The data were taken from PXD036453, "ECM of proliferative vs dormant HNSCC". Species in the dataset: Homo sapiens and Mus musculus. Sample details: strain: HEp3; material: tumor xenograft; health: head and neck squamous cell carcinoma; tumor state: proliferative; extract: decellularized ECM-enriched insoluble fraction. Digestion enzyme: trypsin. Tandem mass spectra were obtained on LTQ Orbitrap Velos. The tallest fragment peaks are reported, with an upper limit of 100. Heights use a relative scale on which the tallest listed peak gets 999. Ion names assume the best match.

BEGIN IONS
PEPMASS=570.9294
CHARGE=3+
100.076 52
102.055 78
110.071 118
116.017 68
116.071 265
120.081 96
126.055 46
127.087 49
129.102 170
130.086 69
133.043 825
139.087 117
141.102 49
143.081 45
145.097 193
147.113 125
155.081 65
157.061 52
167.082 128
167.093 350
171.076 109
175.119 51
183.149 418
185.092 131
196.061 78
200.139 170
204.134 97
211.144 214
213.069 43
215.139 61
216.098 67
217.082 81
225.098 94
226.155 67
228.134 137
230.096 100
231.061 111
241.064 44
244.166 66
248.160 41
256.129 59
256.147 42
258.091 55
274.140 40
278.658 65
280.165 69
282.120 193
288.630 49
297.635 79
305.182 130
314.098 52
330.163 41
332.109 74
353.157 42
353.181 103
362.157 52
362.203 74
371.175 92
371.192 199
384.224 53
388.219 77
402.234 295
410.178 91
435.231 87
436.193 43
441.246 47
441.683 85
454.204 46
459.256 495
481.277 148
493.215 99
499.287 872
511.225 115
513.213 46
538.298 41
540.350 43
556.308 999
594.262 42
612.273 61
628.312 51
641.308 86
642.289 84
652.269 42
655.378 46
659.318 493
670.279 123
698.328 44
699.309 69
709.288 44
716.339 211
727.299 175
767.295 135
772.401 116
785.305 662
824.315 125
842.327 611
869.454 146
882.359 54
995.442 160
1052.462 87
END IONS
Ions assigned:
| m/z | ion |
|---|---|
| 499.287 | y5 |
| 133.043 | immonium C(cam) |
| 842.327 | b7 |
| 659.318 | y6 |
| 167.093 | a1 |
| 402.234 | y4 |
| 116.071 | y2-NH3^2 |
| 282.120 | b2 |
| 727.299 | b6 |
| 129.102 | y1-H2O |
| 481.277 | y5-H2O |
| 869.454 | y8 |
| 305.182 | y3 |
| 147.113 | y1 |
| 824.315 | b7-H2O |
| 110.071 | immonium H |
| 772.401 | y7 |
| 511.225 | b4 |
| 353.181 | int(PPGT) |
| 493.215 | b4-H2O |
| 371.175 | int(PLC[Carbamidomethyl]) |
| 410.178 | b3 |
| 435.231 | y8^2 |
| 1052.462 | b9 |
| 641.308 | y6-H2O |
| 642.289 | y6-NH3 |
| 297.635 | b5-H2O^2 |
| 332.109 | int(TDD) |
| 699.309 | a6 |
| 130.086 | y1-NH3 |
| 612.273 | b5 |
| 256.129 | int(PGT) |
| 384.224 | y4-H2O |
| 314.098 | int(TDD-H2O) |
| 709.288 | b6-H2O |
| 594.262 | b5-H2O |
| 330.163 | y6^2 |
| 248.160 | y2 |
Possible identities:
- [Carbamidomethyl]-HSQTTDDPLC[Carbamidomethyl]PPGTK [0.50]
- H[Carbamidomethyl]SQTTDDPLC[Carbamidomethyl]PPGTK [0.10]